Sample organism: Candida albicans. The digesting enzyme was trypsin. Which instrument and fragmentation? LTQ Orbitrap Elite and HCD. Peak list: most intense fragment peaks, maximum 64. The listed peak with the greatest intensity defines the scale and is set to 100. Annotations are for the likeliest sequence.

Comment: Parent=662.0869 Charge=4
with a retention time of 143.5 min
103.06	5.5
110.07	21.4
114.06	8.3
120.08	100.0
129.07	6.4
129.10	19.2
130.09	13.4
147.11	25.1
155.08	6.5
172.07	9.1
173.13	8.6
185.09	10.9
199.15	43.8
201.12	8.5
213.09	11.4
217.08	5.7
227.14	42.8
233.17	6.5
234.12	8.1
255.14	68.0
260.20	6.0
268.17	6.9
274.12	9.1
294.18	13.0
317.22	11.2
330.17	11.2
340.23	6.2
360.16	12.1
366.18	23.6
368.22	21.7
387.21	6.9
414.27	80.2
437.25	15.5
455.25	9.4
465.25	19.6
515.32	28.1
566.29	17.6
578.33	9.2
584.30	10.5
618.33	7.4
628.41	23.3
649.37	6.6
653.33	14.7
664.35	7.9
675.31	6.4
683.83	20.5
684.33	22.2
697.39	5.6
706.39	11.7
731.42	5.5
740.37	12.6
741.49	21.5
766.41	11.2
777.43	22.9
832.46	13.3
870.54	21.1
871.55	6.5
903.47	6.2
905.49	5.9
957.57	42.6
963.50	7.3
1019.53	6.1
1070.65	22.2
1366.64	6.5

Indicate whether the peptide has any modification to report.
Modifications to report: none.

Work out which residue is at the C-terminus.
Lysine, symbol K.

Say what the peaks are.
147.11 -> y1, 294.18 -> y2, 653.33 -> y6, 766.41 -> y7, 903.47 -> y8, 1366.64 -> y12, 683.83 -> y12(2+), 740.37 -> y13(2+), 366.18 -> b3, 465.25 -> b4, 578.33 -> b5, 649.37 -> b6, 706.39 -> b7, 777.43 -> b8, 905.49 -> b10, 1019.53 -> b11, 129.10 -> y1-18, 130.09 -> y1-17, 675.31 -> y12-17(2+), 201.12 -> a2, 110.07 -> Imm-H, 120.08 -> Imm-F, 684.33 -> y12(2+) M+1

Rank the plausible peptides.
{"IDHVIAGAAGNFLSDFNHLSSNAFK": "99%"}

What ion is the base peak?
The peak at m/z 120.08 belongs to Imm-F, i.e. the immonium ion of phenylalanine.

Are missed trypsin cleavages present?
No.

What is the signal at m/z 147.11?
Ion y1 is the peak at m/z 147.11: the last residue (K), charge 1+.

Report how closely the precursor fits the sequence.
Computed m/z 662.0831, giving +5.7 ppm error.